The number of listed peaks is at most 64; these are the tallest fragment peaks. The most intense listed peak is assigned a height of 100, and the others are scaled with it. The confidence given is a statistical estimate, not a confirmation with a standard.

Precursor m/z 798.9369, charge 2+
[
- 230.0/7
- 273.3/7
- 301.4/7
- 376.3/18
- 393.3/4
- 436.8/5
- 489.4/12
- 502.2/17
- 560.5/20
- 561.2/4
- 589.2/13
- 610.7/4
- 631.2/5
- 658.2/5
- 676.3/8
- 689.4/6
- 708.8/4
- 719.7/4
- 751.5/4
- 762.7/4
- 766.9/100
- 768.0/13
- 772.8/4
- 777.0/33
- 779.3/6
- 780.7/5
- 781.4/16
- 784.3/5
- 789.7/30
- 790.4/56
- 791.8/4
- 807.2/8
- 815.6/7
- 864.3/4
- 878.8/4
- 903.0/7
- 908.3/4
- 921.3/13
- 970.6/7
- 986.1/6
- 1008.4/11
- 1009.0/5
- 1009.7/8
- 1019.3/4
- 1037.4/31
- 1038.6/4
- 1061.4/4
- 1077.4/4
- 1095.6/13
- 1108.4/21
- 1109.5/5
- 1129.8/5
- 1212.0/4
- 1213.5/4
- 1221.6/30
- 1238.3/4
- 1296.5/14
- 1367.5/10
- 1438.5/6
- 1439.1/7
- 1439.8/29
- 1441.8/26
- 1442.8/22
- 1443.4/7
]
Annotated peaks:
a1: 273.3
y1: 376.3
y2: 489.4
b3: 502.2
y3: 560.5
a4: 561.2
b4: 589.2
b5-H2O: 658.2
b5: 676.3
y4: 689.4
a6: 779.3
precursor-H2O++: 789.7
y5: 790.4
b6: 807.2
b7: 908.3
y6: 921.3
y7: 1008.4
b8-H2O: 1019.3
b8: 1037.4
b8 13C: 1038.6
y8: 1095.6
b9: 1108.4
b9 13C: 1109.5
b10: 1221.6
y10: 1296.5
Candidate: [TMT6plex]-ASNSSMTEALK[TMT6plex]
Reliability: 99%
Modified residues: a TMT 6/10/11-plex tag on the N-terminus and a TMT 6/10/11-plex tag on K11; Chemical formula: C61[13C]8H119N15[15N]2O23S; Backbone bonds with an ion: 9 of 10; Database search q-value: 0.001; Precursor neutral mass: 1595.859 Da

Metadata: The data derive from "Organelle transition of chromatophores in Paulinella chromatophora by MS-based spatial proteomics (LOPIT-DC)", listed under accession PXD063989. Material from Paulinella chromatophora was analysed. Bead-beating lysis, differential centrifugation into 10 fractions plus lysate; protein aggregation capture with trypsin digestion; TMT 11-plex labelling and pooling; 8 peptide fractions by BioSPE PepFrac tips; Orbitrap Fusion Lumos. Recorded for this sample: material: cells; channels: 10 differential centrifugation fractions plus whole cell lysate. Protease for the digest: trypsin. For these measurements the instrument was Orbitrap Fusion Lumos and fragmentation was done by CID. Fragment m/z values are accurate only to about 0.5.